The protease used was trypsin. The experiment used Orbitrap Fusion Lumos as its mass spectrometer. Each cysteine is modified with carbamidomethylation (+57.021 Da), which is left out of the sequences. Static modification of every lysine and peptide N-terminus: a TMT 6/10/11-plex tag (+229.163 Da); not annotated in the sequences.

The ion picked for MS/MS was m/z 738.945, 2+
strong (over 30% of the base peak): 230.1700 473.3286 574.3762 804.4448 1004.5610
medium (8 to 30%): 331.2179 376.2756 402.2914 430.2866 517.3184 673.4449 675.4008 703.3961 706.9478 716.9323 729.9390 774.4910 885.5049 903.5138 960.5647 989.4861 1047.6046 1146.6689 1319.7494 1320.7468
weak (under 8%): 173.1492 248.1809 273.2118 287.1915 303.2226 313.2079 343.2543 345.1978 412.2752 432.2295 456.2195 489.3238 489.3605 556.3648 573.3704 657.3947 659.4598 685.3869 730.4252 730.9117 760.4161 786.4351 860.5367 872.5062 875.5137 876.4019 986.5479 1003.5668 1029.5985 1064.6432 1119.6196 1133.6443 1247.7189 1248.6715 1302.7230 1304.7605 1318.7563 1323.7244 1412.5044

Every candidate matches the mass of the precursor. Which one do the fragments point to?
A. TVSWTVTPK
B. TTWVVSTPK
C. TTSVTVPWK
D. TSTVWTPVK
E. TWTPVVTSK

Select A (TVSWTVTPK). Compare the matched b and y ions: 15 for A, 7 for B, 3 for C, 5 for D and 3 for E.

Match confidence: 0.99
Ions assigned: {"376.28": "y1", "473.33": "y2", "574.38": "y3", "673.44": "y4", "774.49": "y5", "960.56": "y6", "1047.60": "y7", "1146.67": "y8", "331.22": "b1", "430.29": "b2", "517.32": "b3", "703.40": "b4", "804.44": "b5", "903.51": "b6", "1004.56": "b7", "556.36": "y3-H2O", "1029.60": "y7-H2O", "412.28": "b2-H2O", "685.39": "b4-H2O", "786.44": "b5-H2O", "885.50": "b6-H2O", "986.55": "b7-H2O", "303.22": "a1", "402.29": "a2", "489.32": "a3", "675.40": "a4", "875.51": "a6", "729.94": "p-H2O^2", "730.43": "p-NH3^2", "230.17": "whole tag"}